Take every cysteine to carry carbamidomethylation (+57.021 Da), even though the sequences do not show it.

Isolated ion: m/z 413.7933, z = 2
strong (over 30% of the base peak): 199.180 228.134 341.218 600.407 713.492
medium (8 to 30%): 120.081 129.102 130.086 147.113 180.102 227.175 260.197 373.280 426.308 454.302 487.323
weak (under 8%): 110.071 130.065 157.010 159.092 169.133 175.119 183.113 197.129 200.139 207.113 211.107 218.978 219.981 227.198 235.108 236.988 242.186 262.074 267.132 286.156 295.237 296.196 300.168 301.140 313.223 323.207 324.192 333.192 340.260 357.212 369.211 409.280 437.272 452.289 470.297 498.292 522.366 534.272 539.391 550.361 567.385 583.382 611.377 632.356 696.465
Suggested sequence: LLINLLK
Conf.: 0.45
Not ruled out: LLLNILK [0.25]; ILINLIK [0.25]; LILNILK [0.05]
Observed mass: 825.572 Da
Assignments under the best match:
129.102 → y1-H2O
130.086 → y1-NH3
147.113 → y1
199.180 → a2
200.139 → int. IN-CO
227.175 → b2
228.134 → int. IN
242.186 → y2-H2O
260.197 → y2
340.260 → b3
341.218 → int. LIN
373.280 → y3
426.308 → a4
437.272 → b4-NH3
454.302 → b4
470.297 → y4-NH3
487.323 → y4
539.391 → a5
550.361 → b5-NH3
567.385 → b5
583.382 → y5-NH3
600.407 → y5
696.465 → y6-NH3
713.492 → y6

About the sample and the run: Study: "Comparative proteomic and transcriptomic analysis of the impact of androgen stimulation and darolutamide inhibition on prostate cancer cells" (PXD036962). Sample from Homo sapiens. Conditions of this sample: strain: VCaP; material: prostate cancer cell line. Enzyme: trypsin. MS2 spectra: HCD, acquired on Q Exactive Plus.